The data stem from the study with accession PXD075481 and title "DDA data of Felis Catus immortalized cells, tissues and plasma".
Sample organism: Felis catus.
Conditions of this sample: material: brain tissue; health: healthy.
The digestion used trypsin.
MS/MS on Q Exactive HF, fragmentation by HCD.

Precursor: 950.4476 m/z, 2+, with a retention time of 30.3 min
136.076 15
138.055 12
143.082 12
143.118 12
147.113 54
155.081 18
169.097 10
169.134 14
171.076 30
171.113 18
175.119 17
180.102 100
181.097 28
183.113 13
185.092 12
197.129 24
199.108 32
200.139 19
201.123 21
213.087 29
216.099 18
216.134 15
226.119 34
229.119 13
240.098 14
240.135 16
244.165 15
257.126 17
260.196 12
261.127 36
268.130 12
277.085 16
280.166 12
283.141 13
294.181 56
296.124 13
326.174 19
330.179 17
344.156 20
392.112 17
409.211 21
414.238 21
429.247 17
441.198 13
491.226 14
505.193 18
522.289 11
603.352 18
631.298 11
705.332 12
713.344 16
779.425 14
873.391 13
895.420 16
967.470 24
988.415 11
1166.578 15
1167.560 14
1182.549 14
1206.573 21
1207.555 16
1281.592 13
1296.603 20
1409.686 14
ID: FSQQLNSQGC(+57.02)FSQQIK
Posterior probability: 90%
Close rivals: none
Elemental formula: C81H126N24O27S | Calculated monoisotopic mass: 1898.8945 Da
Peak assignments:
136.076 15 ?
138.055 12 ?
143.082 12 ?
143.118 12 ?
147.113 54 y1
155.081 18 ?
169.097 10 ?
169.134 14 ?
171.076 30 ?
171.113 18 ?
175.119 17 ?
180.102 100 ?
181.097 28 ?
183.113 13 ?
185.092 12 ?
197.129 24 ?
199.108 32 ?
200.139 19 ?
201.123 21 ?
213.087 29 ?
216.099 18 ?
216.134 15 ?
226.119 34 ?
229.119 13 ?
240.098 14 ?
240.135 16 ?
244.165 15 ?
257.126 17 ?
260.196 12 y2
261.127 36 ?
268.130 12 ?
277.085 16 ?
280.166 12 ?
283.141 13 ?
294.181 56 ?
296.124 13 ?
326.174 19 ?
330.179 17 ?
344.156 20 ?
392.112 17 ?
409.211 21 ?
414.238 21 ?
429.247 17 ?
441.198 13 ?
491.226 14 b4
505.193 18 ?
522.289 11 ?
603.352 18 y5
631.298 11 ?
705.332 12 ?
713.344 16 ?
779.425 14 ?
873.391 13 ?
895.420 16 ?
967.470 24 y8
988.415 11 ?
1166.578 15 ?
1167.560 14 ?
1182.549 14 y10
1206.573 21 ?
1207.555 16 ?
1281.592 13 ?
1296.603 20 y11
1409.686 14 y12